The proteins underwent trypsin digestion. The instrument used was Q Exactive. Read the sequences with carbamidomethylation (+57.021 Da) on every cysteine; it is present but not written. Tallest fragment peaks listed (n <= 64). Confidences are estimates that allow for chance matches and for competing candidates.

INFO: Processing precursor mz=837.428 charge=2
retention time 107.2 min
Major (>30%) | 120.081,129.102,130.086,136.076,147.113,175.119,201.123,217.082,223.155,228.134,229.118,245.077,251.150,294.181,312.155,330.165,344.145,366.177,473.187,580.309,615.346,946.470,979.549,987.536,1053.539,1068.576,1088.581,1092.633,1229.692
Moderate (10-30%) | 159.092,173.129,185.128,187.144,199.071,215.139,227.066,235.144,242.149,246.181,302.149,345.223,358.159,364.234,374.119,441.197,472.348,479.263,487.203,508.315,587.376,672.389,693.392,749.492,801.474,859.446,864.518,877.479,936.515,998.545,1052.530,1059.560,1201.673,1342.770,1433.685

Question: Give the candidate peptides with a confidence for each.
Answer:
#1 VEDELTGEVDDIIVK, 99%

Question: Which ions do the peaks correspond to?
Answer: 129.102 y1-H2O, 130.086 y1-NH3, 147.113 y1, 201.123 a2, 229.118 b2, 246.181 y2, 344.145 b3, 358.159 DEL internal, 374.119 EDE internal, 472.348 y4, 473.187 b4, 487.203 EDEL internal, 587.376 y5, 801.474 y7, 987.536 y9, 1088.581 y10, 1201.673 y11

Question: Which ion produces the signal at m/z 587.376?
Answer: Peak at m/z 587.376, assigned y5: the last 5 residues (DIIVK), charge 1+.

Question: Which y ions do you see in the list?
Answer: y1, y2, y4, y5, y7, y9, y10 and y11.

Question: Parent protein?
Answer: Transcriptional repressor CTCF (A0A8C4F3L4), residues 657 to 671 (shared; other genes: 2).

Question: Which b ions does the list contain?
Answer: b2, b3 and b4.